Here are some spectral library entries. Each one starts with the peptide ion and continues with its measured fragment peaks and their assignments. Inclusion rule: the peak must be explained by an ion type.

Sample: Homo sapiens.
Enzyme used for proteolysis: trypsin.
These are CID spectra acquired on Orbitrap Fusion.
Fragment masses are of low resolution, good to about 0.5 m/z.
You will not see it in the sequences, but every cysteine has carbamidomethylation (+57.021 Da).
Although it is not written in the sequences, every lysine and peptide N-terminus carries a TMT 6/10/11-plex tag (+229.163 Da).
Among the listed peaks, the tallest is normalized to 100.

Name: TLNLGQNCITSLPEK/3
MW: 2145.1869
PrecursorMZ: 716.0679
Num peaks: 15
302.03 6 y3++
376.45 7 y1
486.11 2 b7++
505.41 2 y2
558.48 2 b3
566.18 12 b8++
602.43 89 y3
603.57 31 y3 isotope
622.71 25 b9++
671.43 3 b4
673.18 31 b10++
700.84 11 y10-H2O++
707.49 3 b11-H2O++
764.36 100 b12-H2O++
802.38 3 y5
How sure: 0.99

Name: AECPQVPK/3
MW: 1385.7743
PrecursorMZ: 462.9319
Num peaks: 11
237.30 25 y2++
376.28 16 y1
377.25 5 y1 isotope
408.41 94 b5++
448.82 13 b6-H2O++
456.91 15 prec-H2O+++
473.35 100 y2
474.42 12 y2 isotope
590.13 11 b3
815.58 26 b5
914.53 11 b6
How sure: 0.95

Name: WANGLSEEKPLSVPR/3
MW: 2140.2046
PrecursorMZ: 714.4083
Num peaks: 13
416.31 14 b1
487.38 15 b2
513.63 100 y7++
578.24 52 y8++
658.24 27 b4
668.39 48 y6
669.52 26 y6 isotope
737.79 82 b9++
771.25 33 y12++ or b5
828.43 75 y13++
863.83 81 y14++
886.29 50 b12++
935.76 44 b13++
How sure: 0.99

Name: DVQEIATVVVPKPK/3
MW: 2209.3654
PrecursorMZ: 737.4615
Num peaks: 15
376.27 10 y1
464.60 80 y4++
473.40 34 y2
474.42 10 y2 isotope
514.14 40 y5++
534.77 73 b8-H2O++ or b8-NH3++
663.60 10 y8++
699.17 14 y9++
701.32 27 b4
702.46 15 b4 isotope
814.31 15 b5
869.69 31 b12++
885.18 13 b6
927.40 100 y4
1026.43 25 y5
How sure: 0.99